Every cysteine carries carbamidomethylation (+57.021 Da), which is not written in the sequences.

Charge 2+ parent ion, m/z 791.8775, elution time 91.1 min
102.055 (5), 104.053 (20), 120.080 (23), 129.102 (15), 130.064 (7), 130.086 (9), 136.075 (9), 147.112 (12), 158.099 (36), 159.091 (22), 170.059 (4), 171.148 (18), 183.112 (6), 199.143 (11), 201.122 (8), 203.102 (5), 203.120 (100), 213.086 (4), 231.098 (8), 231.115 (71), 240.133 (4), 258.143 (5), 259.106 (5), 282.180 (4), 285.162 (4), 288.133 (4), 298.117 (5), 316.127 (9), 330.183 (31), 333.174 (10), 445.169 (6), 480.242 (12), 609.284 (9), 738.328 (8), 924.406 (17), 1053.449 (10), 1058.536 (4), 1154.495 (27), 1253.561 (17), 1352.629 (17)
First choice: MVVVTEWEEFGEK
Confidence in the match: firm, 99%
Other candidates: none
Molecular formula: C72H107N15O23S | Calculated mass: 1581.7385 Da | Precursor mass error: +1.2 ppm | Share of listed intensity explained: 87% | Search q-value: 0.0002 | Residues the ladder does not order: M1-V2, G11-E12
Explained peaks:
* 147.112 = y1
* 333.174 = y3
* 480.242 = y4
* 609.284 = y5
* 738.328 = y6
* 924.406 = y7
* 1053.449 = y8
* 1154.495 = y9
* 1253.561 = y10
* 1352.629 = y11
* 231.115 = b2
* 330.183 = b3
* 129.102 = y1-H2O
* 130.086 = y1-NH3
* 258.143 = y2-H2O
* 203.120 = a2
* 171.148 = internal-VV-CO
* 183.112 = internal-VT-H2O
* 199.143 = internal-VV
* 201.122 = internal-VT
* 203.102 = internal-TE-CO
* 213.086 = internal-TE-H2O
* 231.098 = internal-TE
* 288.133 = internal-EW-CO
* 298.117 = internal-EW-H2O
* 316.127 = internal-EW
* 445.169 = internal-EWE
* 102.055 = immonium E
* 104.053 = immonium M
* 120.080 = immonium F
* 159.091 = immonium W

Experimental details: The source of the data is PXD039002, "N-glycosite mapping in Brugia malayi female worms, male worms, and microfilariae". The sample material stems from Brugia malayi. The sample: material: microfilariae; time: microfilariae; treatment: PNGase F deglycosylation in 18O water; extract: total tryptic peptides (no enrichment). Proteolytic enzyme: trypsin. Precursors were fragmented using HCD; instrument: Q Exactive.